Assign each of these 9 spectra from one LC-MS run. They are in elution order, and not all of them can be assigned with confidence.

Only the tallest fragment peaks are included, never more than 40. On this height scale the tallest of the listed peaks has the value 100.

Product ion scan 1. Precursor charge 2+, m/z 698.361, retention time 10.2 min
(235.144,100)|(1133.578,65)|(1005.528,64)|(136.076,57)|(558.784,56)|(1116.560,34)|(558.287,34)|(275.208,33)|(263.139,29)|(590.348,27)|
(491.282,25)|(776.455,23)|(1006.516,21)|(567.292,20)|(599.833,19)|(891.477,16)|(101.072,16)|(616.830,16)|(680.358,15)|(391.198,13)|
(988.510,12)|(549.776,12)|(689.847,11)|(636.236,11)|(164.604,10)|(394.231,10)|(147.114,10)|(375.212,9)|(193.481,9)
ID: YVQNDSVVTDKK [99%]
Formula: C60H98N16O22; Monoisotopic mass: 1394.7042 Da; Protein: Carbamoyl-phosphate synthase, large subunit (Celly_0164, F0RGH4); Order taken from the database: S6-V7, T9-D10
Fragment annotation: imm. Q 101.072, imm. Y 136.076, y1 147.114, a2 235.144, b2 263.139, y2 275.208, b3 391.198, y4 491.282, y10-H2O++ 558.287, y10-NH3++ 558.784, y10++ 567.292, y5 590.348, y11++ 616.830, precursor-NH3++ 689.847, y7 776.455, y8 891.477, y9 1005.528, y10-NH3 1116.560, y10 1133.578

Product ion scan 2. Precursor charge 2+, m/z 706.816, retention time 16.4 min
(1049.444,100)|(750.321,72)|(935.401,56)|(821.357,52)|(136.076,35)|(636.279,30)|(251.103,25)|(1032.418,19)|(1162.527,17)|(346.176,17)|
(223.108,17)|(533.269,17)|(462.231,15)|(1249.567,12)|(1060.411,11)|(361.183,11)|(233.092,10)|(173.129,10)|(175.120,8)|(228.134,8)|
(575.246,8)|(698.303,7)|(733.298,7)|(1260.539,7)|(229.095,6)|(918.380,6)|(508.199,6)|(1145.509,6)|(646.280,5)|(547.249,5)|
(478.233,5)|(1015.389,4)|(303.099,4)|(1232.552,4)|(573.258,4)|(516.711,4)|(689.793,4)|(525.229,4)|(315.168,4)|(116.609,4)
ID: SYLSDPMEGNGSR [85%]
Formula: C57H89N17O23S; Monoisotopic mass: 1411.6038 Da; Protein: Bifunctional 3-(3-hydroxy-phenyl)propionate/3-hydroxycinnamic acid hydroxylase (JQX14_23285, A0A9Q2NTG5); Order taken from the database: S1-Y2, S4-P6, M7-S12
Fragment annotation: imm. Y 136.076, y1 175.120, a2 223.108, internal GNG 229.095, b2-H2O 233.092, b2 251.103, b3-H2O 346.176, y10-NH3++ 516.711, y10++ 525.229, y11-NH3++ 573.258, precursor-NH3++ 698.303, y7-NH3 733.298, y7 750.321, y10-NH3 1032.418, y10 1049.444, y11-NH3 1145.509, y11 1162.527

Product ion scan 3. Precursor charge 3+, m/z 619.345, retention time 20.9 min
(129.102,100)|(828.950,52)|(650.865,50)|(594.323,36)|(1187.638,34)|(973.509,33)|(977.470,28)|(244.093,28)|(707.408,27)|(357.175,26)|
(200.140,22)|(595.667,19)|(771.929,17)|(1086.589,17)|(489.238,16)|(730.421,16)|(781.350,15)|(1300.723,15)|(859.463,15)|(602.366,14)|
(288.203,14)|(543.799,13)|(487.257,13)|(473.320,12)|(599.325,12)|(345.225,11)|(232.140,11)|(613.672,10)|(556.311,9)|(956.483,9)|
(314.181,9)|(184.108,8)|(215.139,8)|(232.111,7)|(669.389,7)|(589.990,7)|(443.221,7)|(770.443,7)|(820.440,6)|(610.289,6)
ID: AKNEIITLNEQEKLGR [99%]
Formula: C79H138N24O27; Monoisotopic mass: 1855.0163 Da; Protein: SSS sodium solute transporter superfamily (Celly_3158, F0RE20); Order taken from the database: G15-R16
Fragment annotation: b2 200.140, internal IT 215.139, y2 232.140, internal NE 244.093, b3 314.181, y3 345.225, internal NEI 357.175, b4 443.221, y4 473.320, y8++ 487.257, y9++ 543.799, b5 556.311, y10++ 594.323, y15+++ 595.667, y5 602.366, precursor-NH3+++ 613.672, y11++ 650.865, b6 669.389, y12++ 707.408, y6 730.421, b7 770.443, y13++ 771.929, y14-NH3++ 820.440, y14++ 828.950, y7 859.463, y8-NH3 956.483, y8 973.509, y9 1086.589, y10 1187.638, y11 1300.723

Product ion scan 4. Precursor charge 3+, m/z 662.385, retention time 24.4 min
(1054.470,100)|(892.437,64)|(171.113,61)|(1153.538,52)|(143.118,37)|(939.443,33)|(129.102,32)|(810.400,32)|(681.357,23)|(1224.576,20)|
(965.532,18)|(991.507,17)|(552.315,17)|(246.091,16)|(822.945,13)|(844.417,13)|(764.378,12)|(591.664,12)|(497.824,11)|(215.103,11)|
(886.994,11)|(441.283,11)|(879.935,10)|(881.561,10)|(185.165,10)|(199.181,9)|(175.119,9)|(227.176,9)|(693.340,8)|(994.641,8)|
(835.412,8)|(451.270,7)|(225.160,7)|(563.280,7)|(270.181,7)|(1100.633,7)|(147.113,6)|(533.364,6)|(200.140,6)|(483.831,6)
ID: IKKGLNINLVGAAEQTTSK [90%]
Formula: C86H153N25O28; Monoisotopic mass: 1984.1317 Da; Protein: Na(+)-translocating NADH-quinone reductase subunit A (nqrA, F0RB65); Order taken from the database: I1-N8, E14-S18
Fragment annotation: y1-H2O 129.102, y1 147.113, b2-NH3 225.160, internal LVG 270.181, b8++ 441.283, b9++ 497.824, y6 693.340, y7 764.378, y8 835.412, b8 881.561, y9 892.437, y10 991.507, b9 994.641

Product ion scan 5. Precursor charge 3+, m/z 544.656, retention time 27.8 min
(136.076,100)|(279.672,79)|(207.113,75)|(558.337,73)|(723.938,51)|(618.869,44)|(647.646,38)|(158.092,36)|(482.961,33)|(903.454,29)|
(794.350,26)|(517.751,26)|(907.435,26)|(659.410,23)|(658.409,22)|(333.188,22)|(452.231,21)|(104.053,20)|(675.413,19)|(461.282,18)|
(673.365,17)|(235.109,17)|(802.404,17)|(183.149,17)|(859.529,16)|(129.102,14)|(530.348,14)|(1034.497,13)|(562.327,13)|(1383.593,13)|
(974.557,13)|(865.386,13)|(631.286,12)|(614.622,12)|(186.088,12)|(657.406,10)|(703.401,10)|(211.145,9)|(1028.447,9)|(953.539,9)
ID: NAPILGLHIIKDAEK [90%]
Formula: C74H126N20O21; Monoisotopic mass: 1630.9406 Da; Protein: DUF2147 domain-containing protein (Celly_0314, F0RHP0); Order taken from the database: N1-A2, G6-L7, H8-I9, I10-K15
Fragment annotation: y1-H2O 129.102, a2 158.092, b2 186.088, y13+++ 482.961, y10++ 562.327, y11++ 618.869, y12++ 675.413, y6 703.401, y13++ 723.938, y8 953.539

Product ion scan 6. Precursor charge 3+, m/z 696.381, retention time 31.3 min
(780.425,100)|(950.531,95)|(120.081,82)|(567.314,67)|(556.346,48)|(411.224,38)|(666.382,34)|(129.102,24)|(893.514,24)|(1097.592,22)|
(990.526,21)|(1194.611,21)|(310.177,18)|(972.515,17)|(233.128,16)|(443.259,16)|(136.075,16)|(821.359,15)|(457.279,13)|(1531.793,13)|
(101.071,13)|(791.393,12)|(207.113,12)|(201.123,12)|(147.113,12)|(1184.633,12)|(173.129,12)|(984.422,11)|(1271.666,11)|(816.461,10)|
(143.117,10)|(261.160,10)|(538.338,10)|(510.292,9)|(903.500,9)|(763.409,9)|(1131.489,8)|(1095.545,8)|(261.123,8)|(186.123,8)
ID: LSQKVPYSSFGINVGVTYK [99%]
Formula: C97H151N23O28; Monoisotopic mass: 2086.1099 Da; Protein: Outer membrane protein beta-barrel domain-containing protein (Celly_2043, F0RDV4); Order taken from the database: L1-S2, Q3-K4, P6-Y7
Fragment annotation: imm. Q 101.071, imm. F 120.081, y1-H2O 129.102, imm. Y 136.075, y1 147.113, a2 173.129, b2 201.123, internal PY-CO 233.128, internal PY 261.123, y2 310.177, y3 411.224, internal SQKV 443.259, b4 457.279, y4 510.292, b5-H2O 538.338, b5 556.346, y5 567.314, y6 666.382, y7 780.425, b7 816.461, y8 893.514, b8 903.500, y9 950.531, b9-H2O 972.515, b9 990.526, y10 1097.592, y11 1184.633, b11 1194.611, y12 1271.666, y14 1531.793

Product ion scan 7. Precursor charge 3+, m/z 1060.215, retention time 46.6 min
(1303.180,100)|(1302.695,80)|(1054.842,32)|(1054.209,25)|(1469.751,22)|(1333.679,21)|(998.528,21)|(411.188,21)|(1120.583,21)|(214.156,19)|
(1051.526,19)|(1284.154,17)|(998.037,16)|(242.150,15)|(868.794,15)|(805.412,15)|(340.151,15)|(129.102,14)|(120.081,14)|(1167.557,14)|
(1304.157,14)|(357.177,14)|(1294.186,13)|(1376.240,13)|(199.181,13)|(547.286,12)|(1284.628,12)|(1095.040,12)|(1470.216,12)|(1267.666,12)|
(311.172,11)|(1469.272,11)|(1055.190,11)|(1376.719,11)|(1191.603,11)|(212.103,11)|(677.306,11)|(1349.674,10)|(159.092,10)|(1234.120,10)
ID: QLDAFPEVDFVLSTDNLKELVKTEDGQK [60%]
Fragment annotation: imm. F 120.081, y1-H2O 129.102, a2 214.156, b2 242.150, b3-NH3 340.151, b3 357.177, b4-NH3 411.188, y6 677.306, y7 805.412, precursor-H2O+++ 1054.209, y23-NH3++ 1294.186, y23++ 1302.695

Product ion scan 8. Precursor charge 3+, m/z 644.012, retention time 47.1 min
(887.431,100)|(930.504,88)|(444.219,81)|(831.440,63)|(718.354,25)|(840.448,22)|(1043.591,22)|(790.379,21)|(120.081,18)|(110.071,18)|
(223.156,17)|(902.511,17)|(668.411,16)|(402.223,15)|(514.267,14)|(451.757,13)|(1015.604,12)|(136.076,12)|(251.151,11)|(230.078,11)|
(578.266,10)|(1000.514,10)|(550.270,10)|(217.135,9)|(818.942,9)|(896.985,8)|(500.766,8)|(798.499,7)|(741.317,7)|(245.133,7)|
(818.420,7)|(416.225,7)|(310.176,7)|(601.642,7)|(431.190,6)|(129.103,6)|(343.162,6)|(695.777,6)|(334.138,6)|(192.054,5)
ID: FDIRGEIVLPFEGFYK [90%]
Formula: C94H136N20O24; Monoisotopic mass: 1929.0036 Da; Protein: DNA ligase (ligA, F0RF96); Order taken from the database: F1-E6, F11-E12, G13-F14, Y15-K16
Fragment annotation: imm. F 120.081, y1-H2O 129.103, imm. Y 136.076, y2 310.176, internal FEG 334.138, b7++ 416.225, internal PFEG 431.190, y7++ 444.219, y8++ 500.766, y4 514.267, internal PFEGF 578.266, b6 718.354, y6 790.379, b7 831.440, y7 887.431, a8 902.511, b8 930.504, y8 1000.514, b9 1043.591

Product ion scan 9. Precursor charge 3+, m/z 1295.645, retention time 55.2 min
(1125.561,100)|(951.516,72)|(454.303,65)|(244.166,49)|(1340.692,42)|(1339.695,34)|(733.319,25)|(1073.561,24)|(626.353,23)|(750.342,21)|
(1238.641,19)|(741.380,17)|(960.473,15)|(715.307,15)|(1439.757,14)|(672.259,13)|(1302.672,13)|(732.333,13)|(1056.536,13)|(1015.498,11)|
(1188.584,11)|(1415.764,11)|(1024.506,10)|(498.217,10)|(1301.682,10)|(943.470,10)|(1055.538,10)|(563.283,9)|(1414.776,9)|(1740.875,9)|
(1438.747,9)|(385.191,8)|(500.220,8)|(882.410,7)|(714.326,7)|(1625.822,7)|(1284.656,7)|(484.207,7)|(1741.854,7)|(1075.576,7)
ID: FGTTQTNPIIDLINDTSNTVDGEVTIC[+71.0371]PIDGDPLPK [90%]
Protein: Conserved repeat domain protein (Celly_1319, F0RHA5)
Fragment annotation: y2 244.166, internal IC[+71.0371]P 385.191, y4 454.303, internal PIDGD 498.217, internal C[+71.0371]PID 500.220, y10++ 563.283, y6 626.353, b7-H2O 732.333, b7-NH3 733.319, y7 741.380, b7 750.342, y9 951.516, b9 960.473, b10-H2O 1055.538, b10-NH3 1056.536, b10 1073.561, y10 1125.561, b11 1188.584, y11 1238.641, b12-NH3 1284.656, b12 1301.682, y12 1339.695, y12 iso1 1340.692, b13 1414.776, y13 1438.747, y13 iso1 1439.757, b15-H2O 1625.822

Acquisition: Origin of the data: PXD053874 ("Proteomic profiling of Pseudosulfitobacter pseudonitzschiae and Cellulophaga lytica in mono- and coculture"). Species in the dataset: Cellulophaga lytica and Pseudosulfitobacter pseudonitzschiae. The sample: material: cells from agar colonies; medium: RMAR agar (1.2% agar). Protein cleavage by trypsin. Note that the data were acquired on Orbitrap Exploris 480 with HCD fragmentation.